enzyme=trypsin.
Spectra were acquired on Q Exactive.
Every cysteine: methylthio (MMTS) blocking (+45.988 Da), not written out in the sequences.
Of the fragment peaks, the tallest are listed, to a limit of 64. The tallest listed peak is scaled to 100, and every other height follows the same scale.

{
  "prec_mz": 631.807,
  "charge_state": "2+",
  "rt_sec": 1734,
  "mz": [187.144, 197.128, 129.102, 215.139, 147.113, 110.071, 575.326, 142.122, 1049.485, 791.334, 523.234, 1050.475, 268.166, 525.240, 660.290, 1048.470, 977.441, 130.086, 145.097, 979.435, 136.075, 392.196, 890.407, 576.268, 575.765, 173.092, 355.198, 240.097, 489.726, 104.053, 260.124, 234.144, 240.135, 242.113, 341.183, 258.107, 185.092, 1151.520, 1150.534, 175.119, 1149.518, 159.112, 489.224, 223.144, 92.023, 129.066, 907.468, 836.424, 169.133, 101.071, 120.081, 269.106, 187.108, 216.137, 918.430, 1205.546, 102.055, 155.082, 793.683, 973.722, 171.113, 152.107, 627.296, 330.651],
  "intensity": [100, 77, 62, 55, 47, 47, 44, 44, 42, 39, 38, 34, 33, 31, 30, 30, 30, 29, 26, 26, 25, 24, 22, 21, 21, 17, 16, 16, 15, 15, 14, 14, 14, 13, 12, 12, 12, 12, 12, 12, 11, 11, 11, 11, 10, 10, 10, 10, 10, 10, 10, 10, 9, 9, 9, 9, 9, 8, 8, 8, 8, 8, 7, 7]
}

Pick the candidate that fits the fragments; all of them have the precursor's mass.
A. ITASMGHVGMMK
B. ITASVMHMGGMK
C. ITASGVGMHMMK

B fits best. Matching b and y ions: 7 for A, 12 for B and 7 for C.

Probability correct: 99%
Identified fragments: immonium M = 104.053 | immonium H = 110.071 | y1-H2O+ = 129.102 | y1-NH3+ = 130.086 | int. TA-CO = 145.097 | y1+ = 147.113 | int. TA-H2O = 155.082 | int. SV-CO = 159.112 | int. TA = 173.092 | int. SV = 187.108 | a2+ = 187.144 | b2-H2O+ = 197.128 | b2+ = 215.139 | int. TAS-H2O = 242.113 | int. TAS = 260.124 | b3-H2O+ = 268.166 | int. MH = 269.106 | y6++ = 330.651 | b4-H2O+ = 355.198 | y4+ = 392.196 | y9++ = 489.224 | y5+ = 523.234 | y6+ = 660.290 | y7+ = 791.334 | y8+ = 890.407 | y9+ = 977.441 | y10+ = 1048.470 | y11+ = 1149.518